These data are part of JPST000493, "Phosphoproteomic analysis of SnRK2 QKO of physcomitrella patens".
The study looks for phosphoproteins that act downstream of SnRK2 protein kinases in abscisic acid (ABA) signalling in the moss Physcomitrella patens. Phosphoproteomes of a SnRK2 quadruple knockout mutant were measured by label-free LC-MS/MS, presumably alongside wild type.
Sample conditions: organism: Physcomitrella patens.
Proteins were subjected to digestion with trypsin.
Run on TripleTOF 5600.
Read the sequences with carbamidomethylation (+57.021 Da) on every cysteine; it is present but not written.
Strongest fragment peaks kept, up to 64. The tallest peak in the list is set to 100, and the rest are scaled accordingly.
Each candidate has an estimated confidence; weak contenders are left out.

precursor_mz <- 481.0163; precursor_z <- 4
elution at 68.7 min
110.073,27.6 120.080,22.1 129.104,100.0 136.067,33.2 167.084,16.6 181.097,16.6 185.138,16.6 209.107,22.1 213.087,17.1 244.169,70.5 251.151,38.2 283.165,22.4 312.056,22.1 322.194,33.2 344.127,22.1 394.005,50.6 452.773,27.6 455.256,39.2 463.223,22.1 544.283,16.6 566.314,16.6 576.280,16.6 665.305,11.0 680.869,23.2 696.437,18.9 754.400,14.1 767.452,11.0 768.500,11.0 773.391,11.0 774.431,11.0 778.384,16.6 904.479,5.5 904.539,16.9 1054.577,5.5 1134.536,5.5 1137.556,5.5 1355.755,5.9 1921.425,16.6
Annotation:
* 244.169 = y(2) +PK
* 455.256 = y(4) +PN
* 696.437 = y(6) +LK
* 904.539 = y(8) +HA
* 452.773 = y(8)^2
* 680.869 = y(12)^2
* 754.400 = y(13)^2 +F
* 773.391 = b(7)
* 566.314 = y(10)-NH3^2
* 544.283 = b(5)-NH3
* 1137.556 = b(10)-NH3
* 344.127 = PDM internal
* 665.305 = PDMIHA internal
* 110.073 = imm. H
* 120.080 = imm. F
Proposed sequence: DGIKFPDMIHALKPNPK (90%)
Mass error: +3.6 ppm | Backbone bonds with an ion: 7 of 16 | Precursor neutral mass: 1920.036 Da